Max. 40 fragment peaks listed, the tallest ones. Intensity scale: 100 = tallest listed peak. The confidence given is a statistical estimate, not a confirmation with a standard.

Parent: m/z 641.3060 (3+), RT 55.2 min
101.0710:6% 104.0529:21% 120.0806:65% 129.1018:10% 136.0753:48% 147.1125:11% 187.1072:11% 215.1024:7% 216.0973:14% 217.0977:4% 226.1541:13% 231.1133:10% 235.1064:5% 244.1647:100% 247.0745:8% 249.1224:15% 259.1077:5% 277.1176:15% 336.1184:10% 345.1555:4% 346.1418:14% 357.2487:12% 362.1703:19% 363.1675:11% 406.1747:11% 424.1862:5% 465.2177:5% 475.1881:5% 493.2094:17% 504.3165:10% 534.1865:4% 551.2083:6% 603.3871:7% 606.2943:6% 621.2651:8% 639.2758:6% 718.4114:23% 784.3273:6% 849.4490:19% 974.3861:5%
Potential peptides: {"EFFSQYGDVMDVFIPK": "secure"}
Elemental formula: C91H128N18O26S
Calculated mass: 1920.8968 Da
Precursor mass error: -0.3 ppm
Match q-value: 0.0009
Stretches of unproven order: E1-F2, S4-Q5, Y6-D8
Fragment ions:
244.1647 y2
120.0806 immonium F
136.0753 immonium Y
718.4114 y6
104.0529 immonium M
849.4490 y7
362.1703 internal DVF
493.2094 b4-18
249.1224 a2
277.1176 b2
216.0973 internal SQ
346.1418 internal DVM
226.1541 y2-18
357.2487 y3
187.1072 internal DV-28
363.1675 internal FSQ
147.1125 y1
406.1747 b3-18
336.1184 internal YGD
129.1018 y1-18
231.1133 internal VM
504.3165 y4
621.2651 b5-18
247.0745 internal MD
603.3871 y5
215.1024 internal DV
101.0710 immonium Q
784.3273 b6-18
639.2758 b5
235.1064 internal FS
259.1077 b2-18
424.1862 b3
974.3861 b8
217.0977 internal FS-18
345.1555 internal FSQ-18

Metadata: Origin (species): Homo sapiens. Recorded for this sample: strain: SH-SY5Y; material: cells; genotype: TurboID-TDP43 wild type; extract: streptavidin pull-down. Peptides were produced with trypsin as the protease. The peptide ions were fragmented by HCD; the mass spectrometer was Q Exactive.